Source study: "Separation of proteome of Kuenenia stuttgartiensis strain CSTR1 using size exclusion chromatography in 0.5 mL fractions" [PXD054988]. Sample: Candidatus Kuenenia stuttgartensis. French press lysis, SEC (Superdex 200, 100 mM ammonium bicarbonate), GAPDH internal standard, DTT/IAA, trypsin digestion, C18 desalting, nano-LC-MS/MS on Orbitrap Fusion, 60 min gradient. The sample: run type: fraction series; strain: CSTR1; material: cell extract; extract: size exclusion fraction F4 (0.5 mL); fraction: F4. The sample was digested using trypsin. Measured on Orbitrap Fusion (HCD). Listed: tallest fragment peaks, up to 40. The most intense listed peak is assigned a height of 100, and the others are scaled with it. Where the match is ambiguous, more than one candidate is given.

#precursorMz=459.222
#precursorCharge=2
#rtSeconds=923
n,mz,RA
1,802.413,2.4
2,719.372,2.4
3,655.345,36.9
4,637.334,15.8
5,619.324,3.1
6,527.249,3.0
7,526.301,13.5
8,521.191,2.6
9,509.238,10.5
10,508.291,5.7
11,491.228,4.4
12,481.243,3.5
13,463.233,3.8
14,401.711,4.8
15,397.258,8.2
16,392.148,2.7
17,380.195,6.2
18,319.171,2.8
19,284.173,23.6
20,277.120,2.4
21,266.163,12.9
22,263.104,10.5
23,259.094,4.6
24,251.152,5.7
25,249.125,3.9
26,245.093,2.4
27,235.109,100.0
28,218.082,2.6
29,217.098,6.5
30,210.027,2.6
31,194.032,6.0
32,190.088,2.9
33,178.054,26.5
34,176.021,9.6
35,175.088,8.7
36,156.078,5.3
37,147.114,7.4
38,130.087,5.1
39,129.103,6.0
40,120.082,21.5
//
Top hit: DFEEIHK - almost certain
Modifications: none | Monoisotopic mass: 916.4290 Da | Intensity explained: 78% | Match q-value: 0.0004 | Observed mass: 916.429 Da | Residues the ladder does not order: none
Annotation: 120.082: immonium F, 129.103: y1-18, 130.087: y1-17, 147.114: y1, 235.109: a2, 245.093: b2-18, 249.125: int(FE-28), 251.152: int(IH), 259.094: int(EE), 263.104: b2, 266.163: y2-18, 277.120: int(FE), 284.173: y2, 319.171: y5-18^2, 380.195: int(EIH), 392.148: b3, 397.258: y3, 401.711: y6^2, 508.291: y4-18, 509.238: int(EEIH), 521.191: b4, 526.301: y4, 637.334: y5-18, 655.345: y5, 802.413: y6